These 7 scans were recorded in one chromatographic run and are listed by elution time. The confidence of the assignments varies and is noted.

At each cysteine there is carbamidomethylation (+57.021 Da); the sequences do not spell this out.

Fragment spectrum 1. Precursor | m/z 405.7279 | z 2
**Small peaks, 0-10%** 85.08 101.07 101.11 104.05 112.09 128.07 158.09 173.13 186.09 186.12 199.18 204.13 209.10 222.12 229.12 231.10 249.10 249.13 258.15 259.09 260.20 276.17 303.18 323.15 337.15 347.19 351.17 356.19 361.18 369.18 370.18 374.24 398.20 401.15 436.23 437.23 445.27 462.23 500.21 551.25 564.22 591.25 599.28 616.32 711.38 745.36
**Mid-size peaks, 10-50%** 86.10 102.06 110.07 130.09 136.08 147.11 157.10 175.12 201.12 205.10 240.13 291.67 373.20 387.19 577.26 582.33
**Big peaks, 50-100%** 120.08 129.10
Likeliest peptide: VEHANLK
Est. probability: 99%
Competing matches: none in contention
Calculated mass: 809.4396 Da
Precursor error: +2.1 ppm
From protein: T-complex protein 1 subunit alpha (101742382, A0A8R2AFN9)
Residues: 481-487
Annotation: 129.10: y1-18, 147.11: y1, 86.10: immonium L/I, 130.09: y1-17, 110.07: immonium H, 291.67: y5^2, 201.12: a2, 582.33: y5, 102.06: immonium E, 445.27: y4, 711.38: y6, 347.19: y6-18^2, 356.19: y6^2, 323.15: int HAN, 436.23: int HANL, 374.24: y3, 229.12: b2, 551.25: b5, 260.20: y2, 101.11: immonium K

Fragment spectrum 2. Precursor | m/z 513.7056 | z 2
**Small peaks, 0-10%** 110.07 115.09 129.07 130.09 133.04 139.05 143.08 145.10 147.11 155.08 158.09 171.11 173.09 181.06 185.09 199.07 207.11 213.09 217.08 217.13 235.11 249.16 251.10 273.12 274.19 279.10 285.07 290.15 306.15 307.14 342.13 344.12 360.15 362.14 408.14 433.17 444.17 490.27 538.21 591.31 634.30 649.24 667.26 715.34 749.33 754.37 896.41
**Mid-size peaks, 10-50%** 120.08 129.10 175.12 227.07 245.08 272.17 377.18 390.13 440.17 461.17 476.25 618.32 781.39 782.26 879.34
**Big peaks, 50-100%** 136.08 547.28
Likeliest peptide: FPDECACK
Est. probability: 99%
Competing matches: none in contention
Calculated mass: 1025.3947 Da
Precursor error: +1.9 ppm
Annotation: 120.08: immonium F, 440.17: y7^2, 879.34: y7, 129.10: y1-18, 667.26: y5, 147.11: y1, 307.14: y2, 360.15: b3, 538.21: y4, 130.09: y1-17, 217.13: a2, 133.04: immonium C(cam)

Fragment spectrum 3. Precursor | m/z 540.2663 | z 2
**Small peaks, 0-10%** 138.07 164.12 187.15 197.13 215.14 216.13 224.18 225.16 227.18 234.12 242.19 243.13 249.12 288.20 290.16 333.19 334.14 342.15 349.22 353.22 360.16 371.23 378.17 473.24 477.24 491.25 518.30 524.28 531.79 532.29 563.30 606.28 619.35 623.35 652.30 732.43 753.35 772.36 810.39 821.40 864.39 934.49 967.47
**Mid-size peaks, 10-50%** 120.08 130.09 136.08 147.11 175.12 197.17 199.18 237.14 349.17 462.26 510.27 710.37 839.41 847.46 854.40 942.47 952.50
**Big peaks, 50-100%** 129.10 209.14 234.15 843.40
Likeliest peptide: HVAFDFTSR
Est. probability: 99%
Competing matches: none in contention
Calculated mass: 1078.5196 Da
Precursor error: -1.4 ppm
Annotation: 843.40: y7, 209.14: a2, 237.14: b2, 942.47: y8, 510.27: y4, 175.12: y1, 120.08: immonium F, 290.16: b3-18, 772.36: y6, 334.14: int AFD

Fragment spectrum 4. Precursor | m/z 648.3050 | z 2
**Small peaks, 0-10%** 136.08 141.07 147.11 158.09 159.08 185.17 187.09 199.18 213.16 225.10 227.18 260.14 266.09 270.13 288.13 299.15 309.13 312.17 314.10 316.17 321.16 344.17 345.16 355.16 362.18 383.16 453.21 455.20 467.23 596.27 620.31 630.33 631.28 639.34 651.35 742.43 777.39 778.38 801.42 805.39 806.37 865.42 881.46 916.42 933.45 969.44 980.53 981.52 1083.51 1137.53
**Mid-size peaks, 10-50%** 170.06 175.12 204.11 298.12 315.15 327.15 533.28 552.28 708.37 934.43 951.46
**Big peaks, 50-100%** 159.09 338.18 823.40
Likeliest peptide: GTWQDGVVDYR
Est. probability: 99%
Competing matches: none in contention
Calculated mass: 1294.5942 Da
Precursor error: +1.0 ppm
Annotation: 159.09: immonium W, 823.40: y7, 338.18: y2, 951.46: y8, 708.37: y6, 934.43: y8-17, 175.12: y1, 327.15: b3-18, 552.28: y4, 315.15: int WQ, 453.21: y3, 136.08: immonium Y, 806.37: y7-17, 467.23: y8-18^2, 933.45: y8-18, 159.08: b2, 651.35: y5, 805.39: y7-18, 1137.53: y9, 321.16: y2-17, 260.14: int TW-28, 158.09: y1-17, 455.20: b4-18, 288.13: int TW, 345.16: b3, 270.13: int TW-18, 141.07: b2-18

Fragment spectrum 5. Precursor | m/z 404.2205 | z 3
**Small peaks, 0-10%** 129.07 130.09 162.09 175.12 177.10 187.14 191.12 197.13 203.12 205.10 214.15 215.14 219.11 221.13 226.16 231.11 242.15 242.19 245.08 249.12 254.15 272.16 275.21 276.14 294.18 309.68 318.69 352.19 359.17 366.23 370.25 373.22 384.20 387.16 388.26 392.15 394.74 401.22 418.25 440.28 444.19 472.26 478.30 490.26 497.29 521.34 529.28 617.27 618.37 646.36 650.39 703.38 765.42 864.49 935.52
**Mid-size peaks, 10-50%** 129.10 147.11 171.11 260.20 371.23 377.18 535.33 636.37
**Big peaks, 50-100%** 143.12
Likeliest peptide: AGFAVDEFVKK
Est. probability: 90%
Competing matches: none in contention
Calculated mass: 1209.6394 Da
Precursor error: +0.2 ppm
From protein: 6-phosphogluconate dehydrogenase, decarboxylating (733113, Q1HPX8)
Residues: 79-89
Annotation: 147.11: y1, 129.10: y1-18, 276.14: b3, 130.09: y1-17, 765.42: y6, 129.07: b2, 275.21: y2, 650.39: y5, 864.49: y7, 935.52: y8, 521.34: y4

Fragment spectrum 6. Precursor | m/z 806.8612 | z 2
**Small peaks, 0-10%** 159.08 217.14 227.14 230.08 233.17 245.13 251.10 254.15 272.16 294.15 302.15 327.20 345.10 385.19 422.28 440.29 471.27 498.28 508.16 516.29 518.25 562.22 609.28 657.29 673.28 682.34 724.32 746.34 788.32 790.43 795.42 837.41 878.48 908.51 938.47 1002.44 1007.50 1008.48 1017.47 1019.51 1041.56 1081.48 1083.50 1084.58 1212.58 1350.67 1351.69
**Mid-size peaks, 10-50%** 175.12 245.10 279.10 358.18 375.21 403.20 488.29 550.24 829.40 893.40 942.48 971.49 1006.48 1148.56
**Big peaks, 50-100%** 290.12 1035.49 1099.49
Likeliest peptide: YDNDVLFFM[+15.9949]YNR
Est. probability: 90%
Competing matches: none in contention
Calculated mass: 1611.7028 Da
Precursor error: +3.1 ppm
Annotation: 942.48: y7-64, 829.40: y6-64, 175.12: y1, 893.40: y6, 1006.48: y7, 279.10: b2, 508.16: b4, 746.34: y5, 251.10: a2

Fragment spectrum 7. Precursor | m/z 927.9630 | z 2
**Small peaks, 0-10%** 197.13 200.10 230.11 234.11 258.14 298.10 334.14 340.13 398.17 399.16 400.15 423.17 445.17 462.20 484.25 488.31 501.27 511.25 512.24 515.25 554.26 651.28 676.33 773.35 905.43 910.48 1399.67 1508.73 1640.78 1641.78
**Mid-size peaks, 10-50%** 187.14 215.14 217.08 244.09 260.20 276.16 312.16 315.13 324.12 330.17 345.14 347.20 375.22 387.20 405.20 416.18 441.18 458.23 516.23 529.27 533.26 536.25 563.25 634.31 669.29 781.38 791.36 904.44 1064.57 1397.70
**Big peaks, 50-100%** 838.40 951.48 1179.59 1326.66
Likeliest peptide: ITDQAFDILGFTQEEK
Est. probability: 50%
Competing matches: LTDQAFDILGFTQEEK, probability 50%
Mass alone cannot separate the I and L versions.
Annotation for the leading candidate: 838.40: y7, 951.48: y8, 1326.66: y11, 1179.59: y10, 634.31: y5, 244.09: int DQ, 416.18: int TDQA, 215.14: b2, 1397.70: y12, 1064.57: y9, 187.14: a2, 345.14: int TDQ, 315.13: int DQA, 529.27: b5, 781.38: y6, 533.26: y4, 791.36: b7, 458.23: b4, 330.17: b3, 516.23: y4-17, 312.16: b3-18, 276.16: y2, 904.44: b8, 217.08: int TD, 405.20: y3, 230.11: int TQ, 200.10: int QA, 512.24: b5-17, 334.14: int AFD, 676.33: b6, 1641.78: y14 13C, 258.14: y2-18, 462.20: int DQAF, 511.25: b5-18, 1640.78: y14, 197.13: b2-18, 515.25: y4-18, 1508.73: y13-17, 773.35: b7-18

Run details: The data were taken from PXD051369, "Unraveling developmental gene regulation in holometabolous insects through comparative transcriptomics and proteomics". The sample under study is from Bombyx mori. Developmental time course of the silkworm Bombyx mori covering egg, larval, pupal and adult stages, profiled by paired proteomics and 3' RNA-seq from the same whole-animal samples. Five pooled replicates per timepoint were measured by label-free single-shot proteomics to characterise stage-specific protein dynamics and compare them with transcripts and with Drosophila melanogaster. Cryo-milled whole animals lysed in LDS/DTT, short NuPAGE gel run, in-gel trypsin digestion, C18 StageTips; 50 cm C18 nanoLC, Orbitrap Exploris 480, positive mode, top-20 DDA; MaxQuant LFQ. Sample conditions: material: whole animal; time: pupa, day 3 post-pupation; stage: pupa. Protease: trypsin. For these measurements the instrument was Orbitrap Exploris 480 and fragmentation was done by HCD.